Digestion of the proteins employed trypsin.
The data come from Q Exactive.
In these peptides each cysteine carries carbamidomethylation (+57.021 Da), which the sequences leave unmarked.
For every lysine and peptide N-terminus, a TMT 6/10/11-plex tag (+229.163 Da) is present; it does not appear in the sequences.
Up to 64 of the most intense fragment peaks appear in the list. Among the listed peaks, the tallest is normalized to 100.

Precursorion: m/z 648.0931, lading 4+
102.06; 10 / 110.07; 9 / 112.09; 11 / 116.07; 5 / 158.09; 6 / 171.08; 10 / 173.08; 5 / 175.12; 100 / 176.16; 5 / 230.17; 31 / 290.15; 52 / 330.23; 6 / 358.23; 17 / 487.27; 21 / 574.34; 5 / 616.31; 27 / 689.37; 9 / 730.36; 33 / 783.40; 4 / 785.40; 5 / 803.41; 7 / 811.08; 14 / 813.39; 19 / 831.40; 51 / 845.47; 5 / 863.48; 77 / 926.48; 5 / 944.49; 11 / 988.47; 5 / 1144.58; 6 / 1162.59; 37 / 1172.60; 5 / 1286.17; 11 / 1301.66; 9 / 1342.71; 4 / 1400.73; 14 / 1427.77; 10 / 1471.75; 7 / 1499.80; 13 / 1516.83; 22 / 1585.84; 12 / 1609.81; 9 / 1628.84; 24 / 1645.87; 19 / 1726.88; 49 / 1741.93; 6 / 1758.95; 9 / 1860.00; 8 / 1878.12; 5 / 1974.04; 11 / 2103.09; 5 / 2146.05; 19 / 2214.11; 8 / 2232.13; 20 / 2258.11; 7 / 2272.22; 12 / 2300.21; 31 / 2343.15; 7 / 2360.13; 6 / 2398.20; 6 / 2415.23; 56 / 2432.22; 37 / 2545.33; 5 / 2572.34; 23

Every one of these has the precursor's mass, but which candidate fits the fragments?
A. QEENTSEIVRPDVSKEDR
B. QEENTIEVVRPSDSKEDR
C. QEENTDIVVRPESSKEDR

Option B, QEENTIEVVRPSDSKEDR. Matched b and y fragment ions: 16 for A, 22 for B and 16 for C.

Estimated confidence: 99%
Fragment assignments: 175.12 is y1, 863.48 is y5, 2415.23 is b17, 290.15 is y2, 831.40 is b5, 1726.88 is b13, 1162.59 is y8, 730.36 is b4, 2300.21 is b16, 230.17 is tag ion, 616.31 is b3, 1628.84 is y12-NH3, 1516.83 is y11, 487.27 is b2, 2232.13 is y17, 813.39 is b5-H2O, 1645.87 is y12, 358.23 is b1, 1400.73 is y10-NH3, 1499.80 is y11-NH3, 2272.22 is a16, 944.49 is b6, 1974.04 is y15, 112.09 is imm R-NH3, 102.06 is imm E, 1427.77 is b10, 1758.95 is y13, 1301.66 is y9-NH3, 689.37 is int(DSKE), 1860.00 is y14, 2214.11 is y17-H2O, 803.41 is a5, 1741.93 is y13-NH3, 158.09 is y1-NH3, 1144.58 is y8-H2O, 330.23 is a1, 2398.20 is b17-NH3, 926.48 is b6-H2O, 1172.60 is b8, 2103.09 is y16, 574.34 is int(SKE), 845.47 is y5-H2O